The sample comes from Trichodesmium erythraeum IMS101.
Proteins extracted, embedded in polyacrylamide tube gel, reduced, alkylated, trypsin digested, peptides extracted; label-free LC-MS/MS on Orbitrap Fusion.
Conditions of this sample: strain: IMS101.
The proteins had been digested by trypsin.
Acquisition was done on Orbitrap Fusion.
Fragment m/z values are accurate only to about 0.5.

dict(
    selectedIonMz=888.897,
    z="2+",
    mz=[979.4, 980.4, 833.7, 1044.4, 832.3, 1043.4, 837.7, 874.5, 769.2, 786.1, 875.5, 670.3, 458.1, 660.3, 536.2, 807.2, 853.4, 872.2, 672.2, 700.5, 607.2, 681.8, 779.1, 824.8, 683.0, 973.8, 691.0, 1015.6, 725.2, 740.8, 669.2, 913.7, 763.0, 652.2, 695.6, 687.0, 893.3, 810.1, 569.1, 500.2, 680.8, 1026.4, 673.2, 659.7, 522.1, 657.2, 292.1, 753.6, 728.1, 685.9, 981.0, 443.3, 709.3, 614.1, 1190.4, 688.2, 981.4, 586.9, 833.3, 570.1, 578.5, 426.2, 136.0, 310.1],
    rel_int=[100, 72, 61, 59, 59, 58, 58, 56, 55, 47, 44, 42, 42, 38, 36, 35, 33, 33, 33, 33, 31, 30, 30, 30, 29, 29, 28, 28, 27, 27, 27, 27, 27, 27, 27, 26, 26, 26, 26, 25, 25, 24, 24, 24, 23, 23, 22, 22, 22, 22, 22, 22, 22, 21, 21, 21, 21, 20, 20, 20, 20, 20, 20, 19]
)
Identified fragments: 458.1 [y4], 1043.4 [y9], 660.3 [y11(2+)], 832.3 [y14(2+)], 569.1 [b5-H2O or y5-H2O], 1026.4 [b9-NH3 or y9-NH3], 1190.4 [b10 or y10]
Best hit: NDDNQFPIVM(+15.99)EPADR, probability 90%
Modified residues: oxidation on M10
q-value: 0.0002
Protein's organism: Trichodesmium erythraeum
Neutral mass: 1775.779 Da
Residues the ladder does not order: D2-N4, Q5-F6, P7-E11, P12-R15